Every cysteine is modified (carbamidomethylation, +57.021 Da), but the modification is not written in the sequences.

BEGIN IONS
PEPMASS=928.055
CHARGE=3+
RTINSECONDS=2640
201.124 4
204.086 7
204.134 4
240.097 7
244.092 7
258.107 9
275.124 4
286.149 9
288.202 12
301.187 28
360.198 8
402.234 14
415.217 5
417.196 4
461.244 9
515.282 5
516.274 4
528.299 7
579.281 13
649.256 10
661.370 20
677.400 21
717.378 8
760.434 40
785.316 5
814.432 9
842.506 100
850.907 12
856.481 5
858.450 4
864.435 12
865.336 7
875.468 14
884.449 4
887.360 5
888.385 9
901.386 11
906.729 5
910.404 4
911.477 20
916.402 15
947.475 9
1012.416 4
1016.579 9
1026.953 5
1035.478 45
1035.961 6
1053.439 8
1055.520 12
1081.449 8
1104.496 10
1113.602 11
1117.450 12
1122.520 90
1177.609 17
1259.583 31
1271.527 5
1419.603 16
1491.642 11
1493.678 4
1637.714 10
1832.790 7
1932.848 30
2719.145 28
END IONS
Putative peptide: (+42.01)-M(+15.99)EQEHHTGHFACHSCDVSLTGQR
Assignment confidence: 99%
Monoisotopic mass: 2781.1442 Da
Share of listed intensity explained: 46%
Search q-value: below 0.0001
Residues the ladder does not order: M1-H6, G8-H9, F10-A11, S18-L19, G21-R23
Interpreted peaks:
mz,ion
201.12,internal SL
240.10,internal EQ-H2O
258.11,internal EQ
275.12,internal HH
286.15,y2-NH3
360.20,y3
415.22,internal DVSL
461.24,y4
649.26,b5-CH4SO
661.37,y6
760.43,y7
865.34,b14-H2O^2
875.47,y8
887.36,b7-CH4SO
916.40,y16^2
1026.95,y18-NH3^2
1035.48,y9
1081.45,b9-CH4SO
1104.50,y10-H2O
1122.52,y10
1259.58,y11
1419.60,y12
1637.71,y14
1932.85,y17

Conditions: This sample is of Schistosoma mansoni origin. Sample conditions: material: male posterior third (back end); time: adult, 45 days after mouse infection; sex: male. Protease: trypsin.